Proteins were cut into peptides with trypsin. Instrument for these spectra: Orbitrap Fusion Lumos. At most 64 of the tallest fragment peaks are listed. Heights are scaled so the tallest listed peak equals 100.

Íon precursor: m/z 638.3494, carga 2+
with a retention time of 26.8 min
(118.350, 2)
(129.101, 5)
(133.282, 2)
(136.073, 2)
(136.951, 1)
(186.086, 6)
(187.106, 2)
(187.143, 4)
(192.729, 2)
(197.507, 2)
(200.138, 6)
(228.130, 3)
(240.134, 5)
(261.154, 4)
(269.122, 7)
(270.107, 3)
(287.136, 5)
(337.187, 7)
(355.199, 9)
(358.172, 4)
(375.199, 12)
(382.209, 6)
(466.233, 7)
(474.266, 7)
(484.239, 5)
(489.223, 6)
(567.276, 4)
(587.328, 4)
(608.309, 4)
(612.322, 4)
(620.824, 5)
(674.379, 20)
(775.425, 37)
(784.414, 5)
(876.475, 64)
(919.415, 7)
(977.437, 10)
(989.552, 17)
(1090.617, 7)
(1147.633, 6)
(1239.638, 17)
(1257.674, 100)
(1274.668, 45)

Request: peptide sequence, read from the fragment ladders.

The neutral mass calculated from the precursor m/z 638.3494 and charge 2+ is 1274.684 Da.

Beginning at water plus a proton (19.018), read the y ions from the C-terminus:
y2 261.154: +242.136 = a gap, perhaps E + L/I, or K + N
y3 375.199: +114.045 = N
y4 474.266: +99.067 = V
y6 674.379: +200.113 = a gap, perhaps L/I + S, or T + V
y7 775.425: +101.046 = T
y8 876.475: +101.050 = T
y9 989.552: +113.077 = L/I
y10 1090.617: +101.065 = T
y11 1147.633: +57.016 = G
The gap from the last y ion to the whole peptide (MH+) is 128.06, which corresponds to Q

Start at 1.007 (a proton) and follow the b series from the N-terminus:
b2 186.086: +185.079 = a gap, perhaps A + N, or G + Q
b3 287.136: +101.050 = T

From these steps alone: QGTLTT{200.113}VN{242.136}. Read L as L or I.

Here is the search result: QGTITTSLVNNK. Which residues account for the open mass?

- SL: calculated 200.116, observed 200.113
- NK: calculated 242.138, observed 242.136
Its calculated mass is 1274.683 Da, and the precursor gives 1274.684.

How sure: secure
Assigned peaks: 876.475 is y8, 775.425 is y7, 674.379 is y6, 989.552 is y9, 375.199 is y3, 269.122 is b3-H2O, 474.266 is y4, 1090.617 is y10, 382.209 is b4-H2O, 1147.633 is y11, 186.086 is b2, 287.136 is b3, 484.239 is b5-NH3, 784.414 is b8-H2O, 129.101 is y1-H2O, 358.172 is y3-NH3, 261.154 is y2, 270.107 is b3-NH3